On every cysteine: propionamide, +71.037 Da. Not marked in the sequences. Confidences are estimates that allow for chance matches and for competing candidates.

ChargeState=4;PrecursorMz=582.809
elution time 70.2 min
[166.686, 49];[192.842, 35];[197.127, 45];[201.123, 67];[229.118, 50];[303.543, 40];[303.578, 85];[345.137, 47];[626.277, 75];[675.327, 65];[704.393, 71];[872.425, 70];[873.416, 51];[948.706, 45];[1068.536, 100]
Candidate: VKDVYVVTDQIPVFVTM[Dioxidation]SQK (35%)
Measured neutral mass: 2327.207 Da
Fragment assignments:
626.277  y5
704.393  b6
872.425  y7
1068.536  y9

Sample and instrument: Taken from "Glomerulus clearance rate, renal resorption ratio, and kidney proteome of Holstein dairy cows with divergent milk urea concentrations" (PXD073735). The sample material stems from Bos taurus. The study asks why Holstein dairy cows with high milk urea concentrations have lower renal clearance of urea, uric acid and creatinine. It compares renal clearance and the kidney cortex and medulla proteome of 9 high-milk-urea cows with 9 low-milk-urea cows kept on the same diet. The sample: strain: German Holstein; material: kidney cortex and medulla; medium: total mixed ration, 15% crude protein. Proteins were proteolysed with trypsin. Source instrument: Q Exactive HF.